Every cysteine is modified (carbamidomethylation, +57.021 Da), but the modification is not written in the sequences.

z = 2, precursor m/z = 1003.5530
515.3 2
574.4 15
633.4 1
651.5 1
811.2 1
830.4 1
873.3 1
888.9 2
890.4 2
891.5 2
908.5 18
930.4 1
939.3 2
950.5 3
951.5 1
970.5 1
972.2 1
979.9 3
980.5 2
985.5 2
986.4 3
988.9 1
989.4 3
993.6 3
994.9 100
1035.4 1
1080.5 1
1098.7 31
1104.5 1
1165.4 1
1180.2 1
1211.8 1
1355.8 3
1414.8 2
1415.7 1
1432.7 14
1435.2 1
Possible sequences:
- ETYKEGSIPVNVDGGLLSK: high
Mods: none
Molecular formula: C88H144N22O31
Precursor error: +27.2 ppm
Matched intensity: 80%
Bonds covered: 4 of 18
Protein: propanoyl-CoA C-acyltransferase (dsmv_3735, S7VE61)
Residues: 317-335
Precursor neutral mass: 2005.091 Da
Stretches of unproven order: T2-E5, G6-I8, P9-D13, G14-K19
Peak identities:
515.3 2 n/a
574.4 15 y6
633.4 1 n/a
651.5 1 n/a
811.2 1 n/a
830.4 1 n/a
873.3 1 n/a
888.9 2 n/a
890.4 2 b8-18
891.5 2 n/a
908.5 18 b8
930.4 1 n/a
939.3 2 y18(2+)
950.5 3 n/a
951.5 1 n/a
970.5 1 n/a
972.2 1 n/a
979.9 3 n/a
980.5 2 n/a
985.5 2 n/a
986.4 3 n/a
988.9 1 n/a
989.4 3 n/a
993.6 3 n/a
994.9 100 precursor-18(2+)
1035.4 1 n/a
1080.5 1 n/a
1098.7 31 y11
1104.5 1 n/a
1165.4 1 n/a
1180.2 1 n/a
1211.8 1 n/a
1355.8 3 y14
1414.8 2 b13-18
1415.7 1 n/a
1432.7 14 b13
1435.2 1 n/a

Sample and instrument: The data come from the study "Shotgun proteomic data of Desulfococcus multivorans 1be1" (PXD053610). The biological source of the sample is Desulfococcus multivorans DSM 2059. Recorded for this sample: strain: 1be1 (DSM 2059); material: cells; extract: whole-cell lysate, tryptic digest (soluble proteins, shotgun). Cleavage enzyme: trypsin. Spectra from Bruker Daltonics amaZon series. The fragment scans are low resolution (about ±0.5 m/z).